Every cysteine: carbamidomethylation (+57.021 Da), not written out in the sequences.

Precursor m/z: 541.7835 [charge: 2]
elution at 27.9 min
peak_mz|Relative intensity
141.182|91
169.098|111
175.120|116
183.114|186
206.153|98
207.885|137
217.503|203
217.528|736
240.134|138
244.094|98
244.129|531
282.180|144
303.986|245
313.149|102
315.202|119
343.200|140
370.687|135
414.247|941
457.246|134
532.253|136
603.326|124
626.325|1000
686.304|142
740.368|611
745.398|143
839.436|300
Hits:
* SGVVNPDPAAR | 99%
Elemental formula: C45H75N15O16; Monoisotopic mass: 1081.5516 Da; Error: +0.8 ppm; Intensity explained: 62%; Cleavages seen: 5 of 10; Species: Danio rerio; Measured neutral mass: 1081.552 Da; Stretches of unproven order: S1-V3, P6-D7, P8-A10
Identified fragments:
- 175.120: y1
- 414.247: y4
- 626.325: y6
- 740.368: y7
- 370.687: y7^2
- 839.436: y8
- 244.129: b3
- 343.200: b4
- 457.246: b5
- 315.202: a4
- 169.098: int. PA
- 240.134: int. PAA

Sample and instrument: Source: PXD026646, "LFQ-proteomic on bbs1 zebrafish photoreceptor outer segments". In terms of species, the sample is from Danio rerio. Conditions of this sample: material: photoreceptor outer segments (retina); genotype: wild type sibling; time: adult, 5 months; extract: sucrose gradient enriched outer segments. The digest was prepared with trypsin. Spectra from Q Exactive HF, fragmentation method HCD.